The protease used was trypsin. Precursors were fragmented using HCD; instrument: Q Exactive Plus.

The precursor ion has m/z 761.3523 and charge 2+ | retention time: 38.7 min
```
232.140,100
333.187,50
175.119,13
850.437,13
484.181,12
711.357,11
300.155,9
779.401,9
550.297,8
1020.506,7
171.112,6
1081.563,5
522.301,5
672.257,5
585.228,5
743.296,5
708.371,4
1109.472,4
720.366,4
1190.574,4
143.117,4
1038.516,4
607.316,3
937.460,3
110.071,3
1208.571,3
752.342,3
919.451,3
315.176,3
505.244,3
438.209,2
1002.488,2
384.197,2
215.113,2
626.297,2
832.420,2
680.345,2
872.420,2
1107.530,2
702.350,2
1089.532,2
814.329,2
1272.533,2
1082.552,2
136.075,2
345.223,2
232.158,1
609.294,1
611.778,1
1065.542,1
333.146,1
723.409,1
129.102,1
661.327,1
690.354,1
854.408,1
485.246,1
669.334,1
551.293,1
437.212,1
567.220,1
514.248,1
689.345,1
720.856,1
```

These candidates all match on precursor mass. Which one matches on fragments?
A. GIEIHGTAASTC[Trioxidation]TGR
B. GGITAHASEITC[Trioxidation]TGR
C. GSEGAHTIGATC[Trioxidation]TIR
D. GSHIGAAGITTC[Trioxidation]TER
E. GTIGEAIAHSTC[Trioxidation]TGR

A fits best. Matched b and y ions by option: 18 for A, 7 for B, 2 for C, 1 for D and 9 for E.

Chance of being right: 0.90
Labelled peaks: y2 232.140, y3 333.187, y1 175.119, b9 850.437, y4 484.181, b3 300.155, b8 779.401, b5 550.297, b11-H2O 1020.506, b2 171.112, a5 522.301, y6 672.257, y5 585.228, y7 743.296, b7 708.371, y11 1109.472, a2 143.117, b11 1038.516, b6 607.316, imm(H) 110.071, parent-H2O++ 752.342, b10-H2O 919.451, y3-H2O 315.176, y2-NH3 215.113, b9-H2O 832.420, y8 814.329, y12++ 611.778, b7-H2O 690.354, internal EIHG 437.212, y5-H2O 567.220